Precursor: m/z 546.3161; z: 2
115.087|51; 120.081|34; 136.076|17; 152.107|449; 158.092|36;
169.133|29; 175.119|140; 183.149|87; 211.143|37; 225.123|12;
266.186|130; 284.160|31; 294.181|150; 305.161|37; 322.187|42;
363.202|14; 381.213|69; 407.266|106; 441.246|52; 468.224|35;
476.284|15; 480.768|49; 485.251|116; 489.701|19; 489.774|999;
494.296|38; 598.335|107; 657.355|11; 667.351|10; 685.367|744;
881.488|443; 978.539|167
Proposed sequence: LPK(+68.03)SIYFR [secure, 99%]
Elemental formula: C54H82N12O12
Calculated mass: 1090.6175 Da
Explained intensity: 87%
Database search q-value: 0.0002
Protein's organism: Escherichia coli
Measured neutral mass: 1090.618 Da
Peak labels:
immonium F	120.081
immonium Y	136.076
y1-NH3	158.092
y1	175.119
a2	183.149
b2	211.143
internal PK(+68.03)-CO	266.186
internal K(+68.03)S	284.160
internal PK(+68.03)	294.181
y2-NH3	305.161
y2	322.187
internal PK(+68.03)S-H2O	363.202
internal PK(+68.03)S	381.213
b3	407.266
y6(2+)	441.246
y3-NH3	468.224
b4-H2O	476.284
y7-H2O(2+)	480.768
y3	485.251
y7(2+)	489.774
b4	494.296
y4	598.335
y5-H2O	667.351
y5	685.367
y6	881.488
y7	978.539

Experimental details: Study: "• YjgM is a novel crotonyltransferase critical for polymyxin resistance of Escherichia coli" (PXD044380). The biological material was derived from Escherichia coli. Recorded for this sample: material: whole-cell protein; genotype: wild type; extract: crotonyl-lysine peptide enrichment. Digested with trypsin. Instrument: Q Exactive (fragmentation by HCD).